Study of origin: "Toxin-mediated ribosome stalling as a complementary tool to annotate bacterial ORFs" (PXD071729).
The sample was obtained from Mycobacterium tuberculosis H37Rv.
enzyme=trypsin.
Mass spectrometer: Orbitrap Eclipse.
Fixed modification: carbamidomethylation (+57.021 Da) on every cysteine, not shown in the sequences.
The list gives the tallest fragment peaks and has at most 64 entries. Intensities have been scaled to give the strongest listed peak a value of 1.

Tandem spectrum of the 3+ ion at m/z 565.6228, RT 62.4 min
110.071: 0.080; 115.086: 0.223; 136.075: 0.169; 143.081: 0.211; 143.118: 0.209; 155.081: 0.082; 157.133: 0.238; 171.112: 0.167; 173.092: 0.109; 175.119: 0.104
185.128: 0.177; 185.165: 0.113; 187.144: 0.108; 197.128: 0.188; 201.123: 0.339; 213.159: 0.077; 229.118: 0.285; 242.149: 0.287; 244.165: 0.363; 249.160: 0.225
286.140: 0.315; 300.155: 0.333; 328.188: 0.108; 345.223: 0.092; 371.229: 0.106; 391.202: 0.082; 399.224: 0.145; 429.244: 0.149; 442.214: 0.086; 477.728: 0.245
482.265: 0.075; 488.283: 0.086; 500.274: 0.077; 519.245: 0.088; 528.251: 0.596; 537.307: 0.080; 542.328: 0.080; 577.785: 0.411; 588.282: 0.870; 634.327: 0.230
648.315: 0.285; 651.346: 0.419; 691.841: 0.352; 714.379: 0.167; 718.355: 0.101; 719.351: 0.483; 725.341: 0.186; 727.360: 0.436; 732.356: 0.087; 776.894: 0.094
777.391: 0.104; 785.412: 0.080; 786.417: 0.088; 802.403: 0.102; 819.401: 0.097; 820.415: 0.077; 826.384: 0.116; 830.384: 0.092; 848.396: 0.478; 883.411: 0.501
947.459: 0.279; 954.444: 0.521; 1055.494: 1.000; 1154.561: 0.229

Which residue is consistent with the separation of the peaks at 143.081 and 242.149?
Here the gap is 99.068, a match for valine (V) with its residue mass of 99.068.

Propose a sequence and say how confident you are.
AAVADLVTAGTHPSCPK
Estimated probability: 0.99

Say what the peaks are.
immonium H = 110.07, a2 = 115.09, b2 = 143.08, int AV-CO = 143.12, int TA-H2O = 155.08, int AV = 171.11, int TA = 173.09, int LV-CO = 185.17, int VT = 201.12, int LV = 213.16, int DL = 229.12, b3 = 242.15, y2 = 244.17, int VAD = 286.14, int ADL = 300.16, int DLV = 328.19, int VADL = 399.22, y9^2 = 477.73, y10-H2O^2 = 519.25, y10^2 = 528.25, y11^2 = 577.79, y5 = 588.28, y12^2 = 634.33, y13^2 = 691.84, y14-H2O^2 = 718.36, y6 = 725.34, y14^2 = 727.36, y15^2 = 776.89, y15^2 iso1 = 777.39, y7 = 826.38, y8 = 883.41, y9 = 954.44, y10 = 1055.49, y11 = 1154.56

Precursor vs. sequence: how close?
The m/z should be 565.6225 in theory, so the error is +0.5 ppm.

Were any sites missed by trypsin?
None present.

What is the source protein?
Indole-3-glycerol phosphate synthase (trpC, P9WFX7), residues 253 to 269.